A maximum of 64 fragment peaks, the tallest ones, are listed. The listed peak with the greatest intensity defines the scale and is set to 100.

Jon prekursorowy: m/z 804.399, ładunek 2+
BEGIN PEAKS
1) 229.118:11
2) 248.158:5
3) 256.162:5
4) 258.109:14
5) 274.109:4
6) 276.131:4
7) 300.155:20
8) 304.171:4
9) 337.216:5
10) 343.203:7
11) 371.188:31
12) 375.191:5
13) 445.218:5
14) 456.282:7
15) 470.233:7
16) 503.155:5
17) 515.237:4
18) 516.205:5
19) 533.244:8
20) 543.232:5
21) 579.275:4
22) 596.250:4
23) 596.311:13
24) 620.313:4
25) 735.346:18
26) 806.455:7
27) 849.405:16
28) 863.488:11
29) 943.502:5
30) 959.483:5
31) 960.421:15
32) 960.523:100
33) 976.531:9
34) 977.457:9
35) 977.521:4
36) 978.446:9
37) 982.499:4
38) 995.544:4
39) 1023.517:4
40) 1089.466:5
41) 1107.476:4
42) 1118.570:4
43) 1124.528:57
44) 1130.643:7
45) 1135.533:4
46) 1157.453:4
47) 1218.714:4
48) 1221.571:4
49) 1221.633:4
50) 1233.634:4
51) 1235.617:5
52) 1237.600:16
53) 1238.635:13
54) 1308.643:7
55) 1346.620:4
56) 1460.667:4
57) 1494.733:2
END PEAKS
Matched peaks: 229.118 (b2), 248.158 (y2), 258.109 (int(DAA)), 300.155 (b3), 371.188 (b4), 620.313 (y6), 735.346 (y7), 849.405 (y8), 960.421 (y9-NH3), 977.457 (y9), 1107.476 (y10-NH3), 1124.528 (y10), 1237.600 (y11), 1308.643 (y12), 1494.733 (y14)
Peptide matches: {"IDAAIFQNDGTDVTK": "very strong"}
Modifications: none
Molecular formula: C69H110N18O26
Matched intensity: 41%
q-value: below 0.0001
Measured neutral mass: 1606.783 Da

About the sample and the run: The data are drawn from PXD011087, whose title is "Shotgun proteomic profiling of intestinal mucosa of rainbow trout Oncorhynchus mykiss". Sample origin: Oncorhynchus mykiss. Rainbow trout were bath-exposed to Yersinia ruckeri biotype 1 (CSF007-82) or biotype 2 (A7959-11), or mock-exposed to sterile broth, and the posterior intestinal mucosa was sampled to profile proteome changes. Pools of three fish form three biological replicates per group; these runs are the information-dependent acquisition runs at 3 days post exposure. Recorded for this sample: material: posterior intestinal mucosa; treatment: mock exposure (sterile tryptic soya broth); time: 3 days post exposure; extract: FASP tryptic digest. Protease: trypsin. The mass spectrometer used for acquisition was TripleTOF 5600.